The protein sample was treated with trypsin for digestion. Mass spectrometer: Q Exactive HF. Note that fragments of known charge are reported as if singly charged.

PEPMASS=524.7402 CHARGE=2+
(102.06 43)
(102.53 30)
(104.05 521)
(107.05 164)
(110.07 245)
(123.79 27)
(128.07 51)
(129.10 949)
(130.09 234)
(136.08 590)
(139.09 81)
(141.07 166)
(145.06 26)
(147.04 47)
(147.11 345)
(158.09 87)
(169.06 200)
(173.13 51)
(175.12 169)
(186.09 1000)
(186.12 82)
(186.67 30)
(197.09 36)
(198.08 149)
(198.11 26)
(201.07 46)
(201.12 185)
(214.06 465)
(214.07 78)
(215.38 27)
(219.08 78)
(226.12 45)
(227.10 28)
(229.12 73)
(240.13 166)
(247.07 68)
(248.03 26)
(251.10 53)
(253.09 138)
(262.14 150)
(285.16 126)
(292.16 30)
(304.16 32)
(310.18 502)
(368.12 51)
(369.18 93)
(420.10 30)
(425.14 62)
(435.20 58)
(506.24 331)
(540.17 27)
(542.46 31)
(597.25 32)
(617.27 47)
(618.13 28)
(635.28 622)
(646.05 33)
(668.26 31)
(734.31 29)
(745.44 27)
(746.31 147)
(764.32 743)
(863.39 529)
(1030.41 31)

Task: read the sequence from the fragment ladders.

Precursor m/z 524.7402 at 2+ works out to 1047.466 Da neutral mass.

y series, read from the C-terminus, starting from water plus a proton (19.018):
y1 175.12: +156.10 = R
y2 304.16: +129.04 = E
y3 435.20: +131.04 = M
y4 506.24: +71.04 = A
y5 635.28: +129.04 = E
y6 764.32: +129.04 = E
y7 863.39: +99.07 = V
End of the y ladder to MH+: 185.08 = maybe A + N, or G + Q; order not shown

b series, N-terminal end first, starting from the mass of a proton (1.007):
b2 186.09: +185.08 = maybe A + N, or G + Q; order not shown
b3 285.16: +99.07 = V

Putting the steps together: <gap 185.08>VEEAMER. This is not a full sequence.

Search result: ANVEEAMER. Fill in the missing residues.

185.08 Da is AN, whose residues add up to 185.080.
Total: 1047.466 Da calculated, 1047.466 Da from the precursor.

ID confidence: 99%
Assignments: 186.09 is b2, 764.32 is y6, 635.28 is y5, 863.39 is y7, 104.05 is immonium M, 506.24 is y4, 169.06 is b2-NH3, 201.12 is internal VE-CO, 175.12 is y1, 746.31 is y6-H2O, 285.16 is b3, 158.09 is a2, 229.12 is internal VE, 435.20 is y3, 617.27 is y5-H2O, 102.06 is immonium E, 304.16 is y2, 597.25 is b6-NH3